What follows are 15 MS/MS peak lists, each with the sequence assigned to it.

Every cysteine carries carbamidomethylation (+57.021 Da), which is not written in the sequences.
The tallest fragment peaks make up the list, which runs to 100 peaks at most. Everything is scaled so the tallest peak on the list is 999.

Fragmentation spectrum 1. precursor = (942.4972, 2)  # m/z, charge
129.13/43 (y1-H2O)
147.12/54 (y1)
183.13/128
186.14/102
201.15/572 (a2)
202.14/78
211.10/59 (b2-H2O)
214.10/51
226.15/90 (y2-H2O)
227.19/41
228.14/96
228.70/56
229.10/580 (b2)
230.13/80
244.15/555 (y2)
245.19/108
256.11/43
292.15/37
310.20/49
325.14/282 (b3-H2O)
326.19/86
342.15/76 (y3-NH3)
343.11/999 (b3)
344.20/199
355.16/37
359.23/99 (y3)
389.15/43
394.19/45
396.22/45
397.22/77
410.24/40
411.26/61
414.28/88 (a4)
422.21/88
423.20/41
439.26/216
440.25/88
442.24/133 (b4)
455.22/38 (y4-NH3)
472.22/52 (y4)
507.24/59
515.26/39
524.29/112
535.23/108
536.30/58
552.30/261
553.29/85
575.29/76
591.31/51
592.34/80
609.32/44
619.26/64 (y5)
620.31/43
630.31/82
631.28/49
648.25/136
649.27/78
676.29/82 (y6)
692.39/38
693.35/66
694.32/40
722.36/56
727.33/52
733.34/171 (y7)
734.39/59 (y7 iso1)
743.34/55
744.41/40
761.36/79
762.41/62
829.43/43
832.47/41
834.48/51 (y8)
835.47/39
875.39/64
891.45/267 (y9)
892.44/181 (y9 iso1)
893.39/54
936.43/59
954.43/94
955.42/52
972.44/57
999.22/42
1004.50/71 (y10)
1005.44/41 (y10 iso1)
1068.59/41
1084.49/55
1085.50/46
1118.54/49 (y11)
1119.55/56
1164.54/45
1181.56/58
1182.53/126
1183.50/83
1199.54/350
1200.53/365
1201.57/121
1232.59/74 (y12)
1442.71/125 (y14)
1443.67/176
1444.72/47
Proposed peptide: DLNVPLNNLGTGGFIDPK
P(correct): 99%
Next best: none found
Modifications: none | Elemental formula: C84H134N22O27 | Theoretical neutral mass: 1882.9789 Da | Intensity explained: 46% | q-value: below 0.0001

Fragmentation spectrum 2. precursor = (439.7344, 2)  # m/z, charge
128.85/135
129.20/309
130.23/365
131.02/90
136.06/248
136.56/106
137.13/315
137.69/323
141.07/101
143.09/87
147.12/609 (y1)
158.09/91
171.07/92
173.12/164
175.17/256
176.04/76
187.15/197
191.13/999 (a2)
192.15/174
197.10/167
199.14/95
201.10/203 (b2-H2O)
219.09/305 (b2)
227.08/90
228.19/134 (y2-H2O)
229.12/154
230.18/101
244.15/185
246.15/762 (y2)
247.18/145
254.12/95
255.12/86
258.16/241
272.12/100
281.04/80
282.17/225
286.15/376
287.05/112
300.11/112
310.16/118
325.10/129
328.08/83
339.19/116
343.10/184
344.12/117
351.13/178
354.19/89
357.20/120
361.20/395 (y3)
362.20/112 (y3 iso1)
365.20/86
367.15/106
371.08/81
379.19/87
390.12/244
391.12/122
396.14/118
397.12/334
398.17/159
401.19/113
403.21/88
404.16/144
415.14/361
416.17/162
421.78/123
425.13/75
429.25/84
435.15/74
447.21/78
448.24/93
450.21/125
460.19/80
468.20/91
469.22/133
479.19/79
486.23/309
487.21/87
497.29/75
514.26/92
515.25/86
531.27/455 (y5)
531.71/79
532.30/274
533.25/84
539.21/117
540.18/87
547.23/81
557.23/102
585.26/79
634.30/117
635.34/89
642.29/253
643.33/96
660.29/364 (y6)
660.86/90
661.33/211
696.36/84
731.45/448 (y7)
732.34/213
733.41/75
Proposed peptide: FAEGLDVK
P(correct): 99%
Next best: none found
Modifications: none | Elemental formula: C40H63N9O13 | Theoretical neutral mass: 877.4545 Da | Intensity explained: 27% | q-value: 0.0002

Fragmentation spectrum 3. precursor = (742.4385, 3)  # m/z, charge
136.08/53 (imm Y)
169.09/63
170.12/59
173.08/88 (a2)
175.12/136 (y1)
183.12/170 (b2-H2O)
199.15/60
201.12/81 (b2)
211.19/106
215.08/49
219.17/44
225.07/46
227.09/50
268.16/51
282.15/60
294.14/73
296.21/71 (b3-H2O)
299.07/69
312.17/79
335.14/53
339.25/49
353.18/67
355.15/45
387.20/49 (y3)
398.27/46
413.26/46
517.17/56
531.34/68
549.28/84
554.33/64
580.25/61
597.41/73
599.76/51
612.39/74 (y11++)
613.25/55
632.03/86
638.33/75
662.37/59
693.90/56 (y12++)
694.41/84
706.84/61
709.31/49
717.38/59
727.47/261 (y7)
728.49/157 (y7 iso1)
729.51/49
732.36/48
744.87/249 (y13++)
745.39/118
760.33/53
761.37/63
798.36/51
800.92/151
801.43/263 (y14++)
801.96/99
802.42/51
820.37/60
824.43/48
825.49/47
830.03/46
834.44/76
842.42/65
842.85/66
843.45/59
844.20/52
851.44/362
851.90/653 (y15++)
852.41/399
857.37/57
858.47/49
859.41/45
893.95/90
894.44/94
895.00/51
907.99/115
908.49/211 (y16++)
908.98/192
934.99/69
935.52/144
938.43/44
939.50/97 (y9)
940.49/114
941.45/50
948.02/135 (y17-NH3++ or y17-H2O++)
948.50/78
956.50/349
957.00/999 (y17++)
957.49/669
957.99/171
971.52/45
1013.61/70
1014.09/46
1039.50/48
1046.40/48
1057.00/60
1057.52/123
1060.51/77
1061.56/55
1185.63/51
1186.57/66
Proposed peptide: LSIPLTLTYQRPDGGLILVR
P(correct): 99%
Next best: none found
Modifications: none | Elemental formula: C102H173N27O28 | Theoretical neutral mass: 2224.2943 Da | Intensity explained: 35% | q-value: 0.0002

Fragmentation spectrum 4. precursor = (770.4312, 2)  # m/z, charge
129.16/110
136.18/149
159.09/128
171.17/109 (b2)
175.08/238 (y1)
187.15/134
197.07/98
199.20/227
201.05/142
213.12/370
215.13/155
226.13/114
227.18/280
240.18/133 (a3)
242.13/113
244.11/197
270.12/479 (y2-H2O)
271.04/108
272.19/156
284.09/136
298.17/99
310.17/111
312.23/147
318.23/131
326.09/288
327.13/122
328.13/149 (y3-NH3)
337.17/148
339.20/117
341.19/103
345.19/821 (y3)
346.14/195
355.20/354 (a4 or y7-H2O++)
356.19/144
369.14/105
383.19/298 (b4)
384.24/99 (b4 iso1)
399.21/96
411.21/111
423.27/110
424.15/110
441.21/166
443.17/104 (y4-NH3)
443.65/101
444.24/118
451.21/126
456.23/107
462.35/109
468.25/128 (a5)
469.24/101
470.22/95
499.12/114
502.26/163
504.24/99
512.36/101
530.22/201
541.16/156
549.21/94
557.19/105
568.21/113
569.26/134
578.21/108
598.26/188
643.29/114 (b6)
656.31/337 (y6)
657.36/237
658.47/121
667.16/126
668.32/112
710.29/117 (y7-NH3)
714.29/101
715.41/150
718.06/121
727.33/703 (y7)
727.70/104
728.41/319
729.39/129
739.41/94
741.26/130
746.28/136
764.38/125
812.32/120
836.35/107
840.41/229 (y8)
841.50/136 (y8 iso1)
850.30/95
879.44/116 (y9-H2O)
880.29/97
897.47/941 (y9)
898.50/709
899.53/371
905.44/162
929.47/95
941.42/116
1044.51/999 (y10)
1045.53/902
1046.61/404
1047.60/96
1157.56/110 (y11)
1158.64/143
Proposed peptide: IGPDIFGIAPVDGLR
P(correct): 99%
Next best: none found
Modifications: none | Elemental formula: C71H114N18O20 | Theoretical neutral mass: 1538.8457 Da | Intensity explained: 35% | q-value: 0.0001

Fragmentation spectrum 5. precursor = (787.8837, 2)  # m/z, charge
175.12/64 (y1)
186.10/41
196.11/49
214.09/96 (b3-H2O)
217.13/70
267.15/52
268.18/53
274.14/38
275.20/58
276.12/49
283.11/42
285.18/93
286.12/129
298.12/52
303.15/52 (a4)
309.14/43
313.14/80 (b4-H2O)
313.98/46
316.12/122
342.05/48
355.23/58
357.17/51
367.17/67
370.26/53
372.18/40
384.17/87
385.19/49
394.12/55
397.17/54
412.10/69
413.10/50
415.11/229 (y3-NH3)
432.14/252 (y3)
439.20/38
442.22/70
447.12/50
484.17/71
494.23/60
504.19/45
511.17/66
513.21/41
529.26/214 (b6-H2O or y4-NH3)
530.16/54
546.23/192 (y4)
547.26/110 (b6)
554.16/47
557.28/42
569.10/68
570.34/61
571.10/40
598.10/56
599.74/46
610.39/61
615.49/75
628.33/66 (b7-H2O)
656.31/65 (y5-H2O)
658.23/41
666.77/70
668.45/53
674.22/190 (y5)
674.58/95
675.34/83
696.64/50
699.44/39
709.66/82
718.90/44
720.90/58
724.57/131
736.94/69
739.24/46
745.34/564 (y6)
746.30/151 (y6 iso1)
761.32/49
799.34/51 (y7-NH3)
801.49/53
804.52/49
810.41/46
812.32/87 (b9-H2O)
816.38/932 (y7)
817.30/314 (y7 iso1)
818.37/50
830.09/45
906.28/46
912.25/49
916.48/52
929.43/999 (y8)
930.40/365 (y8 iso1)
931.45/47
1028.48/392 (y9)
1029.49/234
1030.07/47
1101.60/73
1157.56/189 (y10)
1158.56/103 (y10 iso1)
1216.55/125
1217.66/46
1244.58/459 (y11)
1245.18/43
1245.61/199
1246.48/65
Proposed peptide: GSSVSEVIAAQNPCR
P(correct): 99%
Next best: none found
Modifications: only the fixed ones | Elemental formula: C63H107N21O24S | Theoretical neutral mass: 1573.7519 Da | Intensity explained: 56% | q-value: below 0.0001

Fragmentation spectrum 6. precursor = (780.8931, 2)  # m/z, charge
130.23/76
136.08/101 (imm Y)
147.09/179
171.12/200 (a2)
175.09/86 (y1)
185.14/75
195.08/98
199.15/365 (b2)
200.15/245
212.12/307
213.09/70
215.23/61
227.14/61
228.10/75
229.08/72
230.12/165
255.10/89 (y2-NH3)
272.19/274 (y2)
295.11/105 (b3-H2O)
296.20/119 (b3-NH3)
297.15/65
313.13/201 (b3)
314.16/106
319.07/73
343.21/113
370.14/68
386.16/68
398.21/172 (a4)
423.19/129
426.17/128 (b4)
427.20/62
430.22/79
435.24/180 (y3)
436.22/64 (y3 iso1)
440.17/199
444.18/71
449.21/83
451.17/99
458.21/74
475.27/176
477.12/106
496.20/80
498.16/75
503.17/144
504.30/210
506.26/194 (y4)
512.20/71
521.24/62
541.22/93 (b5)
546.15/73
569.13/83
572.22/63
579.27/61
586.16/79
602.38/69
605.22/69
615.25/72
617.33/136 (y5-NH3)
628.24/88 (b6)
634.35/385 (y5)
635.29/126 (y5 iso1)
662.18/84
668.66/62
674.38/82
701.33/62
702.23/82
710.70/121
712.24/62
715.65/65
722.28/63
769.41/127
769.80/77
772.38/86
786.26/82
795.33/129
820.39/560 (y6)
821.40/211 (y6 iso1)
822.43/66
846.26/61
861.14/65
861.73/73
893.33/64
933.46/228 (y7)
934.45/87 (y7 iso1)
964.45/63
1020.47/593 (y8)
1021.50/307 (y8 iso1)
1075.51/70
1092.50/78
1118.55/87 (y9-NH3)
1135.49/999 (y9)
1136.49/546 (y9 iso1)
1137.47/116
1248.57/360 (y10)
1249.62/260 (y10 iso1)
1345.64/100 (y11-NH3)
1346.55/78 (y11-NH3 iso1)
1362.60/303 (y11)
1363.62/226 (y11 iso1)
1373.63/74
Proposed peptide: TPNIDSLWQAYPR
P(correct): 99%
Next best: none found
Modifications: none | Elemental formula: C71H105N19O21 | Theoretical neutral mass: 1559.7732 Da | Intensity explained: 57% | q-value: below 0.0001

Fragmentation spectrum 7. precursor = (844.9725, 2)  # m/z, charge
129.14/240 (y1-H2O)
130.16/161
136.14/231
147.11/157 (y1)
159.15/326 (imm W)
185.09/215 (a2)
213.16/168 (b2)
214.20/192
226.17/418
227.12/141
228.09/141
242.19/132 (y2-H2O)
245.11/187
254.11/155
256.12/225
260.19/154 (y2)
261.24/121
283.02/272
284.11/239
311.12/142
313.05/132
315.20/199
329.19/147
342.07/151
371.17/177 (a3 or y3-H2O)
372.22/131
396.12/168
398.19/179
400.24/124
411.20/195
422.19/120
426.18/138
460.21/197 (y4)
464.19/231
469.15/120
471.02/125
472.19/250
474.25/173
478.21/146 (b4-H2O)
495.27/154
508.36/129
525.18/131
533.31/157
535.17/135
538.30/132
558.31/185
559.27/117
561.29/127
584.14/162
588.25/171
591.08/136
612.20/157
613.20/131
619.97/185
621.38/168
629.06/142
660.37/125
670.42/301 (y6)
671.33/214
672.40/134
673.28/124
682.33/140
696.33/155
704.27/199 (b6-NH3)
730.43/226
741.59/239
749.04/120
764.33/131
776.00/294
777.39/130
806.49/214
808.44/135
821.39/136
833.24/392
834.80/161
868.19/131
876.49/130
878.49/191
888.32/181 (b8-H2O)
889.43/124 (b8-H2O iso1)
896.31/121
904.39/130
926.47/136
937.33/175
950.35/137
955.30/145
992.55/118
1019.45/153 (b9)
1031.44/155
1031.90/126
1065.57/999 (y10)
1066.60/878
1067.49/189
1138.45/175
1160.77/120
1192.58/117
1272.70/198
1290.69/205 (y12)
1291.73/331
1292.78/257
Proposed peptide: DPWPKPGQLPLAELK
P(correct): 99%
Next best: none found
Modifications: none | Elemental formula: C80H125N19O21 | Theoretical neutral mass: 1687.9297 Da | Intensity explained: 22% | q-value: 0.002

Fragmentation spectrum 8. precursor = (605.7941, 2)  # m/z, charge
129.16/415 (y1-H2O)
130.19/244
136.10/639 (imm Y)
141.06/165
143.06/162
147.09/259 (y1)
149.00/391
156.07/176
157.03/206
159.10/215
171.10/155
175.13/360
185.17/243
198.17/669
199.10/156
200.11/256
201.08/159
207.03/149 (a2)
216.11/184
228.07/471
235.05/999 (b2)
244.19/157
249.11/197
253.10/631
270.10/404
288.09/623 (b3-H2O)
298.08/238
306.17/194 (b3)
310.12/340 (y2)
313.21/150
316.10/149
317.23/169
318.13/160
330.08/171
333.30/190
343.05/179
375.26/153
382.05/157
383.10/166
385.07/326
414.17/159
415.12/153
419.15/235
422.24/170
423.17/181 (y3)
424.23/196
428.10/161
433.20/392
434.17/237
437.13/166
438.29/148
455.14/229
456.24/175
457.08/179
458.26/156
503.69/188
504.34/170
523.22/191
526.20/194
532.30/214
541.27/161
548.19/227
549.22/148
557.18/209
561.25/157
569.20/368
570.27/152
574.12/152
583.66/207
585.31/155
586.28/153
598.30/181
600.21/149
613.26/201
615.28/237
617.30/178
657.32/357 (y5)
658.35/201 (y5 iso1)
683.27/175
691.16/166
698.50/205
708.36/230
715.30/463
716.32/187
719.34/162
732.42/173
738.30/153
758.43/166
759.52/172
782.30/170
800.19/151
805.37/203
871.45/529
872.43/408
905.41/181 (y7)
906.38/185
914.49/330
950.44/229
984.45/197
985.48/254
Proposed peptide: M(ox)SATFSFLYK
P(correct): 90%
Next best: none found
Modifications: oxidation on M1 | Elemental formula: C57H83N11O16S | Theoretical neutral mass: 1209.5740 Da | Intensity explained: 19% | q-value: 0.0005

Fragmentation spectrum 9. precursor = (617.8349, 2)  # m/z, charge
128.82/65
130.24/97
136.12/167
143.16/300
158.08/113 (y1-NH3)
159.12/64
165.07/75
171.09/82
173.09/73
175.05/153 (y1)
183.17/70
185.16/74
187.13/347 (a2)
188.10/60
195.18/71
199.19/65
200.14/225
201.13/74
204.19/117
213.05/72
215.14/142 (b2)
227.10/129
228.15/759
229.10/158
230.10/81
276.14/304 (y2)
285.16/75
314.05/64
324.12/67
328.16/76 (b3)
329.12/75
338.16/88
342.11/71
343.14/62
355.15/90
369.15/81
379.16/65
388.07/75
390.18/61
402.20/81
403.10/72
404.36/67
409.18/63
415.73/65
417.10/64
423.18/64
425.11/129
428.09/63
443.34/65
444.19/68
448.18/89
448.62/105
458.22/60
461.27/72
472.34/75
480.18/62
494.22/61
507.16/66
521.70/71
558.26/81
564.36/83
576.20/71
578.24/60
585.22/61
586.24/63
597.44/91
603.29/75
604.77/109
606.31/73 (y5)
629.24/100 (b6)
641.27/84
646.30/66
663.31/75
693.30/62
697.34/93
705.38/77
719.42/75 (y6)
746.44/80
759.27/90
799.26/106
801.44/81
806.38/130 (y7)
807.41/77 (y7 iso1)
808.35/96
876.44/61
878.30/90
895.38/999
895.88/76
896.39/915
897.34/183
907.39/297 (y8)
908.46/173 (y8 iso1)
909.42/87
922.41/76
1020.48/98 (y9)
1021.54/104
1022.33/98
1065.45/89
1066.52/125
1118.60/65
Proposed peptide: TLITSINTDTR
P(correct): 90%
Next best: none found
Modifications: none | Elemental formula: C51H91N15O20 | Theoretical neutral mass: 1233.6565 Da | Intensity explained: 18% | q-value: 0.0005

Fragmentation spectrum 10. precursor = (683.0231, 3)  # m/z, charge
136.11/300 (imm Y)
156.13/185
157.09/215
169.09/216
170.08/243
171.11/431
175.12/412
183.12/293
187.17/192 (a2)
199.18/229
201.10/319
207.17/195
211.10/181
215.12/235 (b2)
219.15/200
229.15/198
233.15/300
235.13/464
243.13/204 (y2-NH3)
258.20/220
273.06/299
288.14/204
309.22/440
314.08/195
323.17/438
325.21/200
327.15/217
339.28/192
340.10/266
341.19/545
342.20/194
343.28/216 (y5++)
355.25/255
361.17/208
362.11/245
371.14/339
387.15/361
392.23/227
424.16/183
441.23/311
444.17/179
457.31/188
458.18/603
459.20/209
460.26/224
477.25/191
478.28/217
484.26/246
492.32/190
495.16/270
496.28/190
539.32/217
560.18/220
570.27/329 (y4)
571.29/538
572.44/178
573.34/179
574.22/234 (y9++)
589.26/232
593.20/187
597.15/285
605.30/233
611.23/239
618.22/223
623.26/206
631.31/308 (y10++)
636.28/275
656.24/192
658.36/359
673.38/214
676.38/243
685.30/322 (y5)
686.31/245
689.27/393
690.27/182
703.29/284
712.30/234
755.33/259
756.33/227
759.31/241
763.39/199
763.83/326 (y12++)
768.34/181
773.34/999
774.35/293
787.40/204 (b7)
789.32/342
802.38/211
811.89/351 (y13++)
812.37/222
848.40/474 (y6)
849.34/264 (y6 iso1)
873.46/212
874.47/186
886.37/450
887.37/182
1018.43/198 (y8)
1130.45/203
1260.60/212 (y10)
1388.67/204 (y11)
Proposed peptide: VDPLPHQLEAVYDYFLK
P(correct): 99%
Next best: none found
Modifications: none | Elemental formula: C98H143N21O27 | Theoretical neutral mass: 2046.0462 Da | Intensity explained: 17% | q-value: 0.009

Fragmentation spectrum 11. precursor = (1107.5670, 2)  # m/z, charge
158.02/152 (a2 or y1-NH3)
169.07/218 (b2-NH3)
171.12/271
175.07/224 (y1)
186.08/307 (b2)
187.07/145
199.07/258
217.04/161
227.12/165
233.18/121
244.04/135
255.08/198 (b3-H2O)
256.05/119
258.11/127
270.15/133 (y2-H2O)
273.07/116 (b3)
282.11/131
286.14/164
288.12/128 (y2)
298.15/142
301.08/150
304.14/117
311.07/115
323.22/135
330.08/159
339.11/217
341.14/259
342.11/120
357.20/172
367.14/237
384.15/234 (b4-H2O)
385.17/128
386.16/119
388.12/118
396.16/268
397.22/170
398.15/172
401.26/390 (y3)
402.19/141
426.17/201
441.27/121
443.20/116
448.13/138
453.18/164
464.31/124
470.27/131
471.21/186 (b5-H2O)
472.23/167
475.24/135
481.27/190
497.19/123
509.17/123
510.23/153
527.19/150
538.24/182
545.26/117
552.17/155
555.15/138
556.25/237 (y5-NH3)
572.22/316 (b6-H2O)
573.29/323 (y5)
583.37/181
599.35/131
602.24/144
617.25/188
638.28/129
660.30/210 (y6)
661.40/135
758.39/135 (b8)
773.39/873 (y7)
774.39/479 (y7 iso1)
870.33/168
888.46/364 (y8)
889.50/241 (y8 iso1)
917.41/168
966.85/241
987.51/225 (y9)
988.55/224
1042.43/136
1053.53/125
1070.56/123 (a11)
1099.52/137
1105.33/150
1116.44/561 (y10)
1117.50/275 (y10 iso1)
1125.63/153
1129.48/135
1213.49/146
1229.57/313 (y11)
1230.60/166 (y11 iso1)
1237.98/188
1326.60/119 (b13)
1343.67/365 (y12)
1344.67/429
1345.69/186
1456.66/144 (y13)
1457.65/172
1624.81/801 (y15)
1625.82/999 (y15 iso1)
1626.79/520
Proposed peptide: NASESTPAINLEVDLSGDLLR
P(correct): 99%
Next best: none found
Modifications: none | Elemental formula: C93H156N26O36 | Theoretical neutral mass: 2213.1176 Da | Intensity explained: 45% | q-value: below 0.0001

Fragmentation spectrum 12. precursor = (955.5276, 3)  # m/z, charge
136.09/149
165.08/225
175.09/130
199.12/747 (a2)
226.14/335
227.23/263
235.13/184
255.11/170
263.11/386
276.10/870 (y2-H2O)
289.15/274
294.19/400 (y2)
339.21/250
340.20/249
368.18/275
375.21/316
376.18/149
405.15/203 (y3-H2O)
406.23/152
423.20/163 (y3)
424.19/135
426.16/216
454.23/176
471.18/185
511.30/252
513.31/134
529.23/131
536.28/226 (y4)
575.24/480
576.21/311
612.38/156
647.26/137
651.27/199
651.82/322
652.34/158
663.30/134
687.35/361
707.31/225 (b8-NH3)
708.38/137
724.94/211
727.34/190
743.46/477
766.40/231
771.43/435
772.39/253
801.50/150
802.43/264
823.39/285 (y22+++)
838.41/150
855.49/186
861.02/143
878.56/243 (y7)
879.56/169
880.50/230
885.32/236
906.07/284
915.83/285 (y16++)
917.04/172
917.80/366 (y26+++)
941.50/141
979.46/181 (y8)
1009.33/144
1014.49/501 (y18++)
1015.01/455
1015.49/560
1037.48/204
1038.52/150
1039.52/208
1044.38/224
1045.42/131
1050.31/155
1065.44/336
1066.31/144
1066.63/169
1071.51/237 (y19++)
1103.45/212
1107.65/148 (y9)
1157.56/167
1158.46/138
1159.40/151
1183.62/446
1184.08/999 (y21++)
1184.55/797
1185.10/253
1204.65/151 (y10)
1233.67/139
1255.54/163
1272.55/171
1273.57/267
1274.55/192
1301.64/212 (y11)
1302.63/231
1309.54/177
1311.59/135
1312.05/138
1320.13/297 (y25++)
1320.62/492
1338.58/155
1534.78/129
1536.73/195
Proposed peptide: LIGGGTPQLPTRPGFAPPQTTLQIEFK
P(correct): 99%
Next best: none found
Modifications: none | Elemental formula: C132H210N34O37 | Theoretical neutral mass: 2863.5596 Da | Intensity explained: 27% | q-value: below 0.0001

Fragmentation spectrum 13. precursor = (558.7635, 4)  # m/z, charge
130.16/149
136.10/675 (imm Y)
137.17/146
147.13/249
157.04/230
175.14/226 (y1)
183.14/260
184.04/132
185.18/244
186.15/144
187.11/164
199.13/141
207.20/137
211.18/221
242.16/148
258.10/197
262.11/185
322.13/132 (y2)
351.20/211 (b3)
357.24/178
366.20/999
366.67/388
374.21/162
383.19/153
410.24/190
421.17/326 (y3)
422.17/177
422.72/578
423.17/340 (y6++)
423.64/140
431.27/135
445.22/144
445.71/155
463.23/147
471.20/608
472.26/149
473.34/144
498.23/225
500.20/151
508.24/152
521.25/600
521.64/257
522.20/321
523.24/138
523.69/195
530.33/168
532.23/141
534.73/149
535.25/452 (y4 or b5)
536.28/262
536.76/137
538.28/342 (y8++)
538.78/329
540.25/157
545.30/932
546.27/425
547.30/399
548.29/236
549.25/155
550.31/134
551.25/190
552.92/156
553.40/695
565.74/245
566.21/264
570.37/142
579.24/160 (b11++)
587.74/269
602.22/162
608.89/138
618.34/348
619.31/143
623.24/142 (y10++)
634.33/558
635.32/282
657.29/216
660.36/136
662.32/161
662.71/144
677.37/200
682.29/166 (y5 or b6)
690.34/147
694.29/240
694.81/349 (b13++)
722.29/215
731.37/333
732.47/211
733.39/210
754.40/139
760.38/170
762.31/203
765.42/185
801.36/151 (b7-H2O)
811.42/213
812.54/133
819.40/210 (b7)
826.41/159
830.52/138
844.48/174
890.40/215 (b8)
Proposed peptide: NVHAIM(ox)HAPLGDDYFNVM(ox)R
P(correct): 99%
Next best: none found
Modifications: oxidation on M6 and oxidation on M18 | Elemental formula: C97H146N28O29S2 | Theoretical neutral mass: 2231.0252 Da | Intensity explained: 17% | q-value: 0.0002

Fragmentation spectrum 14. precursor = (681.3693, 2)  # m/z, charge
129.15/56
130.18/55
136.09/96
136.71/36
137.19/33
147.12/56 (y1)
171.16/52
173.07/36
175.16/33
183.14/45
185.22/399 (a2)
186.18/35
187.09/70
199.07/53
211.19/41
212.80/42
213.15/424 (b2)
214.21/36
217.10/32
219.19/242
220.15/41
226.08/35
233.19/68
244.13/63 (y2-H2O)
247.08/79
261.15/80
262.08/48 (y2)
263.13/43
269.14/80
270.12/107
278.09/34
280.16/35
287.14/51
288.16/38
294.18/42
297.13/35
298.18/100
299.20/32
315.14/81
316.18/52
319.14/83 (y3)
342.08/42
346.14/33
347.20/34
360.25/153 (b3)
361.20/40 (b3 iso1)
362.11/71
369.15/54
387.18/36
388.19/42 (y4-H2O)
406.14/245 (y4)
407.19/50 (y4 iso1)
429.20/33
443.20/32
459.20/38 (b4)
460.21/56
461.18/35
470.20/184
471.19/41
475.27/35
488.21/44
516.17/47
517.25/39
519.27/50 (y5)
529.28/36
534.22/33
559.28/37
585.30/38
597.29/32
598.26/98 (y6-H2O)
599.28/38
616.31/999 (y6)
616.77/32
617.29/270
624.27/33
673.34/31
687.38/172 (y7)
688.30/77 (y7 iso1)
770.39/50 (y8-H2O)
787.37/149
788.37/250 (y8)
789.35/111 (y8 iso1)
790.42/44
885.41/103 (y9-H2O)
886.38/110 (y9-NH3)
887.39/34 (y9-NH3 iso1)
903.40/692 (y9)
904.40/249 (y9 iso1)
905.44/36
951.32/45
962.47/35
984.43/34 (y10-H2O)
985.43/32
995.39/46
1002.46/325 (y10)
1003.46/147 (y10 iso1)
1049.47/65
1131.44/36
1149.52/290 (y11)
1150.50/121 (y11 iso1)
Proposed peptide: VLFVDTAPLSGDK
P(correct): 99%
Next best: none found
Modifications: none | Elemental formula: C62H100N14O20 | Theoretical neutral mass: 1360.7238 Da | Intensity explained: 59% | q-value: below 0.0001

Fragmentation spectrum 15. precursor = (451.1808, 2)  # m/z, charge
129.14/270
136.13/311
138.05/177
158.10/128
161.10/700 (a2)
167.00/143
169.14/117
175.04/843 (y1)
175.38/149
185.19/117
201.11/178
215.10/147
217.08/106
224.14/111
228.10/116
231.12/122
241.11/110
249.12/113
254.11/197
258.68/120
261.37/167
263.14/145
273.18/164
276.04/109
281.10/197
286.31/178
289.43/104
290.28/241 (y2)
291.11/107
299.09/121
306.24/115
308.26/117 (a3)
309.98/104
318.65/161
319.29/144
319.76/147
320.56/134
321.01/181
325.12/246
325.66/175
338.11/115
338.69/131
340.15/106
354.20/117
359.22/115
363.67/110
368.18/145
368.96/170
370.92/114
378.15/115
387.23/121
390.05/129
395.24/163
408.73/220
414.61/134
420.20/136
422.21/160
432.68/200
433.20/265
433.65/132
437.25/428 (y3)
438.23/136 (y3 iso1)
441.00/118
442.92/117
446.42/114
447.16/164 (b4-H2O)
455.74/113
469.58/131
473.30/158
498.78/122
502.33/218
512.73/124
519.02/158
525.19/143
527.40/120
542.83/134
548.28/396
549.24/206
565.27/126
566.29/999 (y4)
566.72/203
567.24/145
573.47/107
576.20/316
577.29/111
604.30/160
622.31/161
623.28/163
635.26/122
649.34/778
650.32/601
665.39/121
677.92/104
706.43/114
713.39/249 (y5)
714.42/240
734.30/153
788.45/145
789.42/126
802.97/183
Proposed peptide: GMM(ox)EFDR
P(correct): 95%
Next best: GM(ox)MEFDR - 5%
The site of the modification is ambiguous.
Modifications: oxidation on M3 | Elemental formula: C36H56N10O13S2 | Theoretical neutral mass: 900.3470 Da | Intensity explained: 21% | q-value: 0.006

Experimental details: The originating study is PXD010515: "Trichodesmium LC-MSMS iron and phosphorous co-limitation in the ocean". Organism of origin: Trichodesmium erythraeum IMS101. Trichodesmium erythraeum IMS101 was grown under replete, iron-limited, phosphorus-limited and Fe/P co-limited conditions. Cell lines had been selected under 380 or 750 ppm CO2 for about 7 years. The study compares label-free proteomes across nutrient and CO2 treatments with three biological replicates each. The sample: strain: IMS101. The peptides come from proteins digested with trypsin. Spectra were acquired on Orbitrap Fusion. MS2 resolution: low (0.5 m/z tolerance).